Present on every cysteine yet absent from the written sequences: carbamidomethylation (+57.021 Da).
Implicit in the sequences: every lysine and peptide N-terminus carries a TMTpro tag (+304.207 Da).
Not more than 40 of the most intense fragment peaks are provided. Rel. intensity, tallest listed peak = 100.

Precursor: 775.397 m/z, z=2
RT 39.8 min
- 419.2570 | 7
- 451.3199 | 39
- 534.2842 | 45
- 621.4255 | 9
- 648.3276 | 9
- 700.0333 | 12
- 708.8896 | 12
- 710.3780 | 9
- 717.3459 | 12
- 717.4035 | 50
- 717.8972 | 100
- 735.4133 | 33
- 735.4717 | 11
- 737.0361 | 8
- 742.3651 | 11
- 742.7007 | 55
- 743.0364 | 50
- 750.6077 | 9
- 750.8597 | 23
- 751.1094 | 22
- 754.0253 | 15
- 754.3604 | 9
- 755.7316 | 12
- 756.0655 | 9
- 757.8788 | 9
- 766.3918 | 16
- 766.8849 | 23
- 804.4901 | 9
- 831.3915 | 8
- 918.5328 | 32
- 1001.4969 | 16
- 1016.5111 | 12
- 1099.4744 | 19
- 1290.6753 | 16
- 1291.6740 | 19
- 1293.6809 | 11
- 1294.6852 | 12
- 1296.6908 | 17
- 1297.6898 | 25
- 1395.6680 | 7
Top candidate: NDNS(ph)NGIK, 99%
Modifications: phosphorylation on S4 | Backbone bonds with an ion: 6 of 7 | Protein match: PIPK domain-containing protein (PF3D7_1412400, Q8ILX0) | Residues: 1772-1779 | Species: Plasmodium falciparum | Observed mass: 1548.779 Da
Ion assignments:
534.2842: b2
451.3199: y1
918.5328: y6-H3PO4
766.8849: precursor-NH3++
1099.4744: b7
1001.4969: b7-H3PO4
766.3918: precursor-H2O++
717.3459: b4-H3PO4
1016.5111: y6
735.4717: y4
621.4255: y3
648.3276: b3
804.4901: y5-H3PO4
831.3915: b5-H3PO4
419.2570: b1

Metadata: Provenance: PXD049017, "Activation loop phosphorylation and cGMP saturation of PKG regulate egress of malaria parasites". Source species: Plasmodium falciparum 3D7. Experimental condition: strain: 3D7; material: schizonts; treatment: compound 2 for 2 h then washout for 15 min; extract: phosphopeptides (SMOAC TiO2 and Fe-NTA), high pH reversed-phase fraction; tmt mix: PKG-GFP control, pkg T695A and pkg T695E lines (rapamycin treated), 3 biological x 2 technical replicates; fraction: 4. For digestion, trypsin was used. Mass spectrometer: Orbitrap Eclipse. Fragmentation method: CID.